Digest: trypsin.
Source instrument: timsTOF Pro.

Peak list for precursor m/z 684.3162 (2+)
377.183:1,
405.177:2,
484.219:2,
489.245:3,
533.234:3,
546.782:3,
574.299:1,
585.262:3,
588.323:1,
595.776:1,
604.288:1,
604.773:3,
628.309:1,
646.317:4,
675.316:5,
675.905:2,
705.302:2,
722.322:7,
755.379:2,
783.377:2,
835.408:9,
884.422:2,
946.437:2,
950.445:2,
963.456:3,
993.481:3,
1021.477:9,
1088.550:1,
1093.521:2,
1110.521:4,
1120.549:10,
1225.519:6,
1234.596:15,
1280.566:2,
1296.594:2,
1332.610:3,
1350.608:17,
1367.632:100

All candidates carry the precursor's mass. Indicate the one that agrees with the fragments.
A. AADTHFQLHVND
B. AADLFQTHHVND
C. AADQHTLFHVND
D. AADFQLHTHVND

It is D, AADFQLHTHVND.

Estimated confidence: almost certain, 99%
Assigned peaks: a4 377.183; b4 405.177; y4 484.219; b5 533.234; y5 585.262; y10-NH3++ 604.773; b6-H2O 628.309; b6 646.317; precursor-H2O++ 675.316; y6-NH3 705.302; y6 722.322; a7 755.379; b7 783.377; y7 835.408; b8 884.422; y8-NH3 946.437; y8 963.456; b9 1021.477; y9-NH3 1093.521; y9 1110.521; b10 1120.549; b11 1234.596; y11 1296.594; precursor 1367.632